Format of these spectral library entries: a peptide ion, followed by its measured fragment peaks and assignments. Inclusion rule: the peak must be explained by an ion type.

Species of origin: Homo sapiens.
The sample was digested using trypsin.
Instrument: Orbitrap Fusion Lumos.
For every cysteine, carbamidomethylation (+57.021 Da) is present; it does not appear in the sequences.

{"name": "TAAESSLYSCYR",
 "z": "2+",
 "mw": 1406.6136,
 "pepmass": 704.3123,
 "moz": [133.0427, 145.0964, 173.0911, 175.1183, 201.0870, 226.1168, 244.1281, 288.1168, 585.2459, 748.3060, 861.3895, 948.4229, 1035.4562, 1164.4990, 1235.5413],
 "RelativeIntensity": [16, 62, 96, 57, 27, 21, 38, 16, 69, 99, 32, 47, 100, 56, 49],
 "assignment": ["Imm-C(cam)", "a2", "b2", "y1", "int(AE)", "b3-H2O", "b3", "int(AES)", "y4", "y5", "y6", "y7", "y8", "y9", "y10"]}
How sure: 0.99

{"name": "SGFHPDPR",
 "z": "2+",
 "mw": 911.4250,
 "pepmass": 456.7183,
 "moz": [110.0708, 120.0803, 158.0920, 175.1185, 254.1600, 255.1452, 257.1393, 272.1712, 285.1322, 342.1533, 350.1452, 401.1922, 429.1876, 484.2501, 621.3098, 641.2667],
 "RelativeIntensity": [19, 5, 1, 16, 2, 4, 2, 100, 2, 1, 11, 15, 17, 5, 2, 34],
 "assignment": ["Imm-H", "Imm-F", "y1-NH3", "y1", "y2-H2O", "y2-NH3", "int(FH-CO)", "y2", "int(FH)", "int(GFH)", "int(HPD)", "a4", "b4", "y4", "y5", "b6"]}
How sure: 0.95

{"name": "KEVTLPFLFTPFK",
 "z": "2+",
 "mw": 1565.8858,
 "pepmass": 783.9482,
 "moz": [147.1123, 217.1324, 240.1346, 245.1281, 258.1434, 294.1798, 357.2144, 391.2336, 443.2504, 492.2801, 553.3340, 571.3457, 606.3296, 996.5530, 1109.6375, 1309.7524],
 "RelativeIntensity": [19, 22, 24, 23, 14, 15, 16, 48, 11, 18, 21, 24, 14, 100, 23, 33],
 "assignment": ["y1", "int(PF-CO)", "b2-H2O", "int(PF)", "b2", "y2", "b3", "y3", "int(EVTL)", "y4", "b5-H2O", "b5", "int(PFLFT)", "y8", "y9", "y11"]}
How sure: 0.98